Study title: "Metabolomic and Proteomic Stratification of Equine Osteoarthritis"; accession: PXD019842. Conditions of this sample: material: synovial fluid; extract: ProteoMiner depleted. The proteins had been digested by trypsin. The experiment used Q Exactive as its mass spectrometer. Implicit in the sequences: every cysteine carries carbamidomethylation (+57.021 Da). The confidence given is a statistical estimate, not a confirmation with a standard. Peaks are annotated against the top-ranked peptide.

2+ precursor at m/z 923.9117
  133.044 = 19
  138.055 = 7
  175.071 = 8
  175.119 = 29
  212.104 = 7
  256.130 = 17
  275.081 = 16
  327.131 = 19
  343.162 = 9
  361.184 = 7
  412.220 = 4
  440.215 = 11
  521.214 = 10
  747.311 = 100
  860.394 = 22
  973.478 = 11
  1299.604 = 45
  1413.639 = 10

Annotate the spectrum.
imm. C(cam) 133.044, b2 175.071, y1 175.119, internal NP 212.104, b3-H2O 256.130, internal CN 275.081, internal PND 327.131, internal NDI 343.162, y3 361.184, internal PNDI 440.215, y4 521.214, y6 747.311, y7 860.394, y8 973.478, y11 1299.604, y12 1413.639

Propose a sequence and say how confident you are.
SSVCNPNDIIPECADR (99%)

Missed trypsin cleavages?
Missed cleavages: none.

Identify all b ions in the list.
b2.

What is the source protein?
IQ motif containing GTPase activating protein 2 (IQGAP2, F6V6L8), residues 561 to 576.

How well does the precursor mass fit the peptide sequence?
Error in ppm: +5.6 (calculated m/z 923.9066).